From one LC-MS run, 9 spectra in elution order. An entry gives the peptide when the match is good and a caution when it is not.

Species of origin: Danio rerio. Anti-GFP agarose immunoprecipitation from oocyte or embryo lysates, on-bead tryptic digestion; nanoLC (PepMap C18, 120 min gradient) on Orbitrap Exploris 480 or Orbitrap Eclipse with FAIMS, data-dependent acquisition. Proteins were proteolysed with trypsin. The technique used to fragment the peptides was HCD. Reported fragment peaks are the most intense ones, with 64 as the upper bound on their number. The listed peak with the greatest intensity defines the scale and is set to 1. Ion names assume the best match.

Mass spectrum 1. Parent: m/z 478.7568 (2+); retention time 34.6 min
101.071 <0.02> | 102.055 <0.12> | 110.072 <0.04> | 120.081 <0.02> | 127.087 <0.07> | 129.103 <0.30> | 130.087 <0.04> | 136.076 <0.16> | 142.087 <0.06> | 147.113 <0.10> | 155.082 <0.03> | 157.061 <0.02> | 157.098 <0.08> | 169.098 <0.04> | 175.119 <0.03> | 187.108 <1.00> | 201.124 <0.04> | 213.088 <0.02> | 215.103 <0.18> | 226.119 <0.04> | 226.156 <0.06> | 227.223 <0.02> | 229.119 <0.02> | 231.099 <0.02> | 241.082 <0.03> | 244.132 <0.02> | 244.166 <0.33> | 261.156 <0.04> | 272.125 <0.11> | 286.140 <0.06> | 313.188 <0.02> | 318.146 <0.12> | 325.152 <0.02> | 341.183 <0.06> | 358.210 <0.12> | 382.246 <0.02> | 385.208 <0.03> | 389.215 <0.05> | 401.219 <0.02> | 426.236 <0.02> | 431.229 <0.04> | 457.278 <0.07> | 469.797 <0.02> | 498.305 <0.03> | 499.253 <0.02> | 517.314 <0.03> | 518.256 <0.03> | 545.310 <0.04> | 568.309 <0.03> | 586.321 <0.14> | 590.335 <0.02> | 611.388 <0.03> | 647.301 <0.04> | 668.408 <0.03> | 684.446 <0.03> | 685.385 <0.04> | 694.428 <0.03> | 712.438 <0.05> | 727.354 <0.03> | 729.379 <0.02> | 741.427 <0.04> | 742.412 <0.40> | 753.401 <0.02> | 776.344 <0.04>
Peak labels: a2+ = 187.11, y7+ = 742.41, y2+ = 244.17, y1-H2O+ = 129.10, b2+ = 215.10, y5+ = 586.32, y3+ = 358.21, b3+ = 272.13, y1+ = 147.11, int. VG = 157.10, y4+ = 457.28, int. GVQ[+0.9840] = 286.14, y3-NH3+ = 341.18, y2-H2O+ = 226.16, int. VQ[+0.9840]-CO = 201.12, y1-NH3+ = 130.09, y6+ = 685.39, int. VGVQ[+0.9840] = 385.21, int. VQ[+0.9840] = 229.12, a3+ = 244.13
Leading candidate: DVGVQ[+0.9840]VNPK
Certainty: confident

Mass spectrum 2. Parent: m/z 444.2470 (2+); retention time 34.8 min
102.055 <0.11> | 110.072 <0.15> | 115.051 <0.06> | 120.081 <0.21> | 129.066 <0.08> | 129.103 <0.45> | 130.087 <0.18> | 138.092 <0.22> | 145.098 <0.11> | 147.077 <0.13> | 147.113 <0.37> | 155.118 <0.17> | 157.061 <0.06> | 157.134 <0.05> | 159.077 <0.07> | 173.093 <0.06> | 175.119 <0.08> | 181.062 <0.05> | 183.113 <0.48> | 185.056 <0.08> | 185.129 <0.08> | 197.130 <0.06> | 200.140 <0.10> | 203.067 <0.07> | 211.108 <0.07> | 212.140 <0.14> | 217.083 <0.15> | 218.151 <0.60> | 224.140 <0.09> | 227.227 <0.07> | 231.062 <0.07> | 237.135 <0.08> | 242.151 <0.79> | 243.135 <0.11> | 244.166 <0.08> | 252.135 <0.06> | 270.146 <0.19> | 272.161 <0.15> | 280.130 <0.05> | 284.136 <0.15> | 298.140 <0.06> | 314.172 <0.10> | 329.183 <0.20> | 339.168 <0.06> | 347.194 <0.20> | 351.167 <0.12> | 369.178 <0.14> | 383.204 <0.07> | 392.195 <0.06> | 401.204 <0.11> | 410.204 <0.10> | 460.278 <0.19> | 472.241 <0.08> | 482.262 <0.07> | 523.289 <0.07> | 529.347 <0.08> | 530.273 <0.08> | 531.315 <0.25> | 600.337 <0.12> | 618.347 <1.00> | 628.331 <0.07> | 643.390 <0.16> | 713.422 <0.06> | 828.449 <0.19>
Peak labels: y6+ = 618.35, a3+ = 242.15, y2+ = 218.15, int. S[-18.0106]I = 183.11, y1-H2O+ = 129.10, y1+ = 147.11, y5+ = 531.32, y3-H2O+ = 329.18, y3+ = 347.19, b3+ = 270.15, y4+ = 460.28, y1-NH3+ = 130.09, int. S[-18.0106]I-CO = 155.12, int. ISA = 272.16, y6-H2O+ = 600.34, int. SALE = 401.20, int. LE = 243.14, immonium E = 102.06, b5-H2O+ = 410.20, int. ALE = 314.17, y2-H2O+ = 200.14, a2+ = 129.07, int. AL = 185.13, b6-H2O+ = 523.29, int. SA = 159.08, b2+ = 157.06, b3-H2O+ = 252.14, b4-H2O+ = 339.17, y7-H2O+ = 713.42, int. AL-CO = 157.13
Leading candidate: SS[-18.0106]ISALEAK
Certainty: possible
Alternative assignments: S[-18.0106]SISALEAK (possible)

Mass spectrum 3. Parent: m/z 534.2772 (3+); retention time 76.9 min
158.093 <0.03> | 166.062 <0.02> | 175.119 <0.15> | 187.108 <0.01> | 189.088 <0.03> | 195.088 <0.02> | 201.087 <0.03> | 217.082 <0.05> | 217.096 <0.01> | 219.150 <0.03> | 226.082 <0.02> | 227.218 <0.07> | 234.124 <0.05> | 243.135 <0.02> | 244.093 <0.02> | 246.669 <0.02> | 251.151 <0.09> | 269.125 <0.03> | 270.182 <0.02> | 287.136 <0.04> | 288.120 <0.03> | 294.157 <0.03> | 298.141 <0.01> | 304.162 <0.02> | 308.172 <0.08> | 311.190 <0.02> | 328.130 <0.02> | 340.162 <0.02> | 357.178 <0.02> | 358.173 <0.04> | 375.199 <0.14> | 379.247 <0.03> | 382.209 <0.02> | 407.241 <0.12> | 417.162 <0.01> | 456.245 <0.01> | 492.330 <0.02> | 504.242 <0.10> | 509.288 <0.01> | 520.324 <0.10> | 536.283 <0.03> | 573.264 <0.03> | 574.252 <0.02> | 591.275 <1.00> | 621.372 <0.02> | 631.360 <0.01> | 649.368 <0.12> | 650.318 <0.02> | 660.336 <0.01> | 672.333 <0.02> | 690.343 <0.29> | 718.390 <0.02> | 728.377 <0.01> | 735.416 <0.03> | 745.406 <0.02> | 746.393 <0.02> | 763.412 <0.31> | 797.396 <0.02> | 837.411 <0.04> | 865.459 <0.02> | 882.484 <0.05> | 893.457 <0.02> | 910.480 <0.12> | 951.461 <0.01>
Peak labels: y5+ = 591.28, b7+ = 763.41, y6+ = 690.34, y1+ = 175.12, y3+ = 375.20, b8+ = 910.48, b4+ = 407.24, b6+ = 649.37, y4+ = 504.24, b5+ = 520.32, b2+ = 251.15, b3+ = 308.17, int. SE = 217.08, a8+ = 882.48, y7+ = 837.41, y3-NH3+ = 358.17, y2-NH3+ = 287.14, int. SE-CO = 189.09, a7+ = 735.42, a4+ = 379.25, int. HGV = 294.16, y1-NH3+ = 158.09, int. SEA = 288.12, int. EA = 201.09, y5-H2O+ = 573.26, a5+ = 492.33, y2+ = 304.16, b8-NH3+ = 893.46, a6+ = 621.37, int. EN-H2O = 226.08, y5-NH3+ = 574.25, b7-H2O+ = 745.41, y6-H2O+ = 672.33, int. LE = 243.14, int. EN = 244.09, int. LEN = 357.18, b7++ = 382.21, int. GVL = 270.18, int. HG = 195.09, int. VS = 187.11, int. VLEN = 456.25, int. SEAE = 417.16, y8+ = 951.46, b6-H2O+ = 631.36
Leading candidate: LHGVLENFVSEAER with an M+1 precursor
Certainty: confident

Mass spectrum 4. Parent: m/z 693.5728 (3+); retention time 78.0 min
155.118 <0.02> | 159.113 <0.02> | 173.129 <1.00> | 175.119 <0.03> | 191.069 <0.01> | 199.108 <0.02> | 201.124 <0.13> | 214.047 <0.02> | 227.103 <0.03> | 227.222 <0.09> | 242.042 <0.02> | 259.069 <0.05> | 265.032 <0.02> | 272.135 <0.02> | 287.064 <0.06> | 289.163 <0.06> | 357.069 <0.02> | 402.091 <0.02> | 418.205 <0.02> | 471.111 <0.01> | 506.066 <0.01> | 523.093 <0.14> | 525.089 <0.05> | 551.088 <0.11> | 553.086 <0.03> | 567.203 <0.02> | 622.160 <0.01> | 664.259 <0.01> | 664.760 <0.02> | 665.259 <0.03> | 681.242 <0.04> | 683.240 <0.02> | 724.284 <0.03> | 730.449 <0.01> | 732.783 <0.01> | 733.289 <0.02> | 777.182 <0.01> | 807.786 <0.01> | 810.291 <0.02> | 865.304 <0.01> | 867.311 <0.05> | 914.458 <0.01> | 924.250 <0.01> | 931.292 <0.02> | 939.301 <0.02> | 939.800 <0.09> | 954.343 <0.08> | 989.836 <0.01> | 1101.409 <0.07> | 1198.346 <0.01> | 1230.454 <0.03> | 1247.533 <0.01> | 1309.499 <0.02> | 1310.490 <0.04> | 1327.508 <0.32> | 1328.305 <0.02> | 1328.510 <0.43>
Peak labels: a2+ = 173.13, y11+ isotope = 1328.51, y11+ = 1327.51, b2+ = 201.12, int. C[+45.9877]DC[+45.9877]H = 551.09, y15++ isotope = 939.80, y8+ = 954.34, y9+ = 1101.41, y2+ = 289.16, int. C[+45.9877]H = 287.06, int. C[+45.9877]H-CO = 259.07, y7+ = 867.31, y5+ = 681.24, y11-NH3+ = 1310.49, y10+ = 1230.45, y1+ = 175.12, int. PE = 227.10, y11++ 2nd isotope = 665.26, y4+ = 567.20, y12++ isotope = 733.29, y15++ = 939.30, y11++ isotope = 664.76, y3+ = 418.21, int. DC[+45.9877]H = 402.09, y11-H2O+ = 1309.50, y6+ = 810.29, int. C[+45.9877]D = 265.03, int. PE-CO = 199.11, y2-NH3+ = 272.14, y12++ = 732.78, y11++ = 664.26
Leading candidate: TVC[+45.9877]DC[+45.9877]HPEFSGENC[+45.9877]ENR with an M+1 precursor
Certainty: probable

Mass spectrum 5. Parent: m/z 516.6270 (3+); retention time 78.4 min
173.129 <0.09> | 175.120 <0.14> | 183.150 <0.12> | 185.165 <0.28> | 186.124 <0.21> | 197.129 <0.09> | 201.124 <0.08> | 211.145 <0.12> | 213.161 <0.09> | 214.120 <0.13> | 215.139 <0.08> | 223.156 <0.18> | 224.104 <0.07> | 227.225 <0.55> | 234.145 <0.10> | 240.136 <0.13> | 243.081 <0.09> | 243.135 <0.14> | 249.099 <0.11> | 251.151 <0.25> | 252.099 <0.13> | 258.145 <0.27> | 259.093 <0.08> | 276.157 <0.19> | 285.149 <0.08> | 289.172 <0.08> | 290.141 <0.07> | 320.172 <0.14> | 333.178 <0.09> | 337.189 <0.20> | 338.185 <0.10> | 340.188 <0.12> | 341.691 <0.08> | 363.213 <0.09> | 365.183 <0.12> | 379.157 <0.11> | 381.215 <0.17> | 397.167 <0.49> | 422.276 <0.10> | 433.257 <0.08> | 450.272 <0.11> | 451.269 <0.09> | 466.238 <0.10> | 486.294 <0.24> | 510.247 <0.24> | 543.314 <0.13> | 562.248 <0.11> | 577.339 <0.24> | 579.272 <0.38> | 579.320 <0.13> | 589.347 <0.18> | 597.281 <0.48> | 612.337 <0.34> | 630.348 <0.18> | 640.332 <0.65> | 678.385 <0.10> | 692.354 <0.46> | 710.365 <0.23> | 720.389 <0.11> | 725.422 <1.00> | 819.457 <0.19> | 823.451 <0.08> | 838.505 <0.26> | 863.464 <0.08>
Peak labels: y7+ = 725.42, b3+ = 397.17, b5+ = 597.28, b6-H2O+ = 692.35, b5-H2O+ = 579.27, y6+ = 612.34, y2-H2O+ = 258.15, y8+ = 838.51, int. HL = 251.15, b4+ = 510.25, y4+ = 486.29, b6+ = 710.37, int. LS[-18.0106]GP = 337.19, y2+ = 276.16, int. HL-CO = 223.16, int. HLS-H2O = 320.17, int. LE = 243.14, y5+ = 543.31, int. LS[-18.0106]G = 240.14, int. PL = 211.15, int. PL-CO = 183.15, int. PLE = 340.19, b3-H2O+ = 379.16, int. HLS = 338.19, int. LS-CO = 173.13, b2-NH3+ = 243.08, y7++ = 363.21, int. HLSL = 451.27, b7+ = 823.45, int. LE-CO = 215.14, int. LS = 201.12, int. S[-18.0106]GP = 224.10, b5-H2O++ = 290.14
Leading candidate: MQHLSLLLS[-18.0106]GPLEK
Certainty: likely

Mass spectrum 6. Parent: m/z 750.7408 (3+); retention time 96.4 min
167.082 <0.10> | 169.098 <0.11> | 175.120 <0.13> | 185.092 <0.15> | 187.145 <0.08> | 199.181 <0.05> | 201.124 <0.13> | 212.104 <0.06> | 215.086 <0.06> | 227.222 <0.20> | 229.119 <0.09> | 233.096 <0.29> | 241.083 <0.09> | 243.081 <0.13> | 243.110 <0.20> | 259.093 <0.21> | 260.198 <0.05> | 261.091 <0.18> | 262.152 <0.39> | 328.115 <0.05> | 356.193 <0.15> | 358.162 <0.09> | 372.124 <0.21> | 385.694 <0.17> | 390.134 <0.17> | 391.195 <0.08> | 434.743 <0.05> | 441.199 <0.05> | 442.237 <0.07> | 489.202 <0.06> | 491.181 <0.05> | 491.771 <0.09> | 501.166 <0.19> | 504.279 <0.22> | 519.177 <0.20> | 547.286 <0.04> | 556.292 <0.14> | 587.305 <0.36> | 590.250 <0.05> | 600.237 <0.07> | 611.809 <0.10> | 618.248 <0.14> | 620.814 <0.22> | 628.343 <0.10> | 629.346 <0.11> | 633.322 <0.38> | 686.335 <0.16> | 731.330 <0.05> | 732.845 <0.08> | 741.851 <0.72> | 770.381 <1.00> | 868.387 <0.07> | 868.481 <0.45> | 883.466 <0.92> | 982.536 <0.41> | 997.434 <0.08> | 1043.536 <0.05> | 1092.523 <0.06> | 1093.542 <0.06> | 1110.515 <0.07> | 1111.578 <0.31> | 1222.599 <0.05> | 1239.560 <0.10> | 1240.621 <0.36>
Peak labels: y8+ = 868.48, y5+ = 587.31, b2+ = 243.11, b3+ = 356.19, y8++ = 434.74, y2+ = 260.20
Leading candidate: NQIIAQN[+0.9840]GSIQTIPAIPDDLK
Certainty: possible

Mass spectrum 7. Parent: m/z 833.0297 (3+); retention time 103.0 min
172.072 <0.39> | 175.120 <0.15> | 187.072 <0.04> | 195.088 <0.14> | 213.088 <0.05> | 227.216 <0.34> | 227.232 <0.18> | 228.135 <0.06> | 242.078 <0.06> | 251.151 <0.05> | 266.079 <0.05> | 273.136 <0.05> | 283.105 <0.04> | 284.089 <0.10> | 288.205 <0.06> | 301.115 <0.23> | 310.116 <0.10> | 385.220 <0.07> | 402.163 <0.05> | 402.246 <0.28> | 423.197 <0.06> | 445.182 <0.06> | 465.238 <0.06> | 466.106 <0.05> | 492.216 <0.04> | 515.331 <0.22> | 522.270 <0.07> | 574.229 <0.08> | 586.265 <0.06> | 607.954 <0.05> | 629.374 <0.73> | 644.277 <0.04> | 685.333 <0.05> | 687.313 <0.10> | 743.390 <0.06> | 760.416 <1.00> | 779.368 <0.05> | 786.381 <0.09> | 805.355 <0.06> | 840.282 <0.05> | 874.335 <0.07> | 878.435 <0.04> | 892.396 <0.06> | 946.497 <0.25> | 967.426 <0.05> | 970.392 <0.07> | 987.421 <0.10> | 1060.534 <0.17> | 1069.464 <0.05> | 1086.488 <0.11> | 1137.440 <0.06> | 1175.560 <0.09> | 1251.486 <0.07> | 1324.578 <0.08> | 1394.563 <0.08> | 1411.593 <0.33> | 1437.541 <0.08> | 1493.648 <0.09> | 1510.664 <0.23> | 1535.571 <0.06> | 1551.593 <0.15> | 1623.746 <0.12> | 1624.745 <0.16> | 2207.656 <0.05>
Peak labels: y6+ = 760.42, y5+ = 629.37, b2+ = 172.07, y11+ = 1411.59, y3+ = 402.25, y7+ = 946.50, y12+ = 1510.66, b3+ = 301.12, y4+ = 515.33, y8+ = 1060.53, y13+ isotope = 1624.75, y1+ = 175.12, b14+ = 1551.59, int. GH = 195.09, y13+ = 1623.75, b10+ = 1086.49, b9+ = 987.42, b3-NH3+ = 284.09, int. N[+0.9840]GH = 310.12, y12-NH3+ = 1493.65, y9+ = 1175.56, b13+ = 1437.54, y11-NH3+ = 1394.56, b8+ = 874.34, b9-NH3+ = 970.39, y3-NH3+ = 385.22, y7-NH3++ = 465.24, int. N[+0.9840]GHL = 423.20, int. NI = 228.14, y6-NH3+ = 743.39, y2+ = 288.21, int. SC[+45.9877]DN = 466.11, int. HL = 251.15, b10-NH3+ = 1069.46, b4+ = 402.16, b3-H2O+ = 283.11, int. GE = 187.07
Leading candidate: NGETYN[+0.9840]GHLVSC[+45.9877]DNWMNINLR
Certainty: probable

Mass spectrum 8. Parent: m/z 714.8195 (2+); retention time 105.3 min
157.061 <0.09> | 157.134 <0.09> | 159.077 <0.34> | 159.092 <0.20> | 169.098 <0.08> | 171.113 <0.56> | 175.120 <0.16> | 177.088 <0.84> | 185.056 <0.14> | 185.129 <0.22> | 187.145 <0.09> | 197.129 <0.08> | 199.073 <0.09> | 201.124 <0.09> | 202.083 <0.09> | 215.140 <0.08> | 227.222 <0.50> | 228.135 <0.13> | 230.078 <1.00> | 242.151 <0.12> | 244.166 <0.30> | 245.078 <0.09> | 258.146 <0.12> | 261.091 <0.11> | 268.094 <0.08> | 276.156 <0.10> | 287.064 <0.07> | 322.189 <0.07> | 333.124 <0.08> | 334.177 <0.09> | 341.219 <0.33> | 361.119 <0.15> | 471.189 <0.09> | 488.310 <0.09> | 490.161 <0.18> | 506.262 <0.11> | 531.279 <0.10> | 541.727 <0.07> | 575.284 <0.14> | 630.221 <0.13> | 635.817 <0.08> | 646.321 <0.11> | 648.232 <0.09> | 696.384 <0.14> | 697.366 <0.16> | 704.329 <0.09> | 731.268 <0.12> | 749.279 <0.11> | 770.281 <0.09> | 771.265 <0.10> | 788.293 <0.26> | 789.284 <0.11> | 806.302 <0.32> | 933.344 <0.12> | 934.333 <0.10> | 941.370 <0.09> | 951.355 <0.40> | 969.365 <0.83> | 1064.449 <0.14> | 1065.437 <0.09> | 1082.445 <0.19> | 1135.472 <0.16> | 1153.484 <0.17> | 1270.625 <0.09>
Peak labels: b2+ = 230.08, y2+ = 177.09, b9+ = 969.37, int. AV = 171.11, b9-H2O+ = 951.36, y2-H2O+ = 159.08, b8+ = 806.30, b8-H2O+ = 788.29, int. LA = 185.13, b10+ = 1082.45, b4+ = 490.16, b11+ = 1153.48, b11-H2O+ = 1135.47, b3+ = 361.12, b6-H2O+ = 630.22, b7-H2O+ = 731.27, y3-H2O+ = 258.15, int. AVA = 242.15, b7+ = 749.28, int. ME = 261.09, y3+ = 276.16, a9+ = 941.37, b6+ = 648.23, int. GYL = 334.18, a2+ = 202.08, int. LA-CO = 157.13, a3+ = 333.12
Leading candidate: N[+0.9840]NMESATGYLAVAS
Certainty: probable
Alternative assignments: NN[+0.9840]MESATGYLAVAS (unlikely)

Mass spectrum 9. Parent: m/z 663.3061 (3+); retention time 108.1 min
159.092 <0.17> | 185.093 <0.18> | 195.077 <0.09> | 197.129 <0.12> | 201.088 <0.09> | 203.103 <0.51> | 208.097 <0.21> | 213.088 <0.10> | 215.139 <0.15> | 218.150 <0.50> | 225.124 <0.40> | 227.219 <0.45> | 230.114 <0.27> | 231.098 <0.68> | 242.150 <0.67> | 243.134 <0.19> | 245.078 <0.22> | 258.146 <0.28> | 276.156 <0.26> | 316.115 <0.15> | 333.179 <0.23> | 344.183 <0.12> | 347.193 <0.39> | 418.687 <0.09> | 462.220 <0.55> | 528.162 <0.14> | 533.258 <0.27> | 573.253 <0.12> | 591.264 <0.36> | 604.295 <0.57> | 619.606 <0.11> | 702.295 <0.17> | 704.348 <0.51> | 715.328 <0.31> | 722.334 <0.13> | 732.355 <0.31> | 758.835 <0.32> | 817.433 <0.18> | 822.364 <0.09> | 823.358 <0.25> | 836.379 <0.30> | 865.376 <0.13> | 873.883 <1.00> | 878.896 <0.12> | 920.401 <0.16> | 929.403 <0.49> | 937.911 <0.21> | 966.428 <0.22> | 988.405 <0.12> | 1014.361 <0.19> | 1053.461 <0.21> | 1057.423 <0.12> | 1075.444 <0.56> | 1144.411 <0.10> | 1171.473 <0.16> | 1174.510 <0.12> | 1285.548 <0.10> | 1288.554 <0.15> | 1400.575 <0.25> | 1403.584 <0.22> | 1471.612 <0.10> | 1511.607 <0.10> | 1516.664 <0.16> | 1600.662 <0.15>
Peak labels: y15++ = 873.88, int. TE = 231.10, b2+ = 242.15, y4+ = 462.22, y6+ = 704.35, int. TE-CO = 203.10, y16-NH3++ = 929.40, b2-NH3+ = 225.12, y3+ = 347.19, y5+ = 591.26, y13++ = 758.84, b7+ = 836.38, y2-H2O+ = 258.15, int. QT = 230.11, y2+ = 276.16, y14++ = 823.36, y12+ = 1403.58, y8+ = 966.43, int. ED = 245.08, y16++ = 937.91, y9+ = 1053.46, int. EL = 243.13, y7+ = 817.43, y12++ = 702.30, b10+ = 1171.47, y13+ = 1516.66, int. EL-CO = 215.14, int. EDA = 316.12, b6+ = 722.33, y15-NH3++ = 865.38, int. TEL = 344.18, y5-H2O+ = 573.25, int. TE-H2O = 213.09, int. AE = 201.09
Leading candidate: IQTELDNVSC[+45.9877]LLEDAEK with a sodium ion in place of a proton (+21.982 Da); the site is not settled
Certainty: possible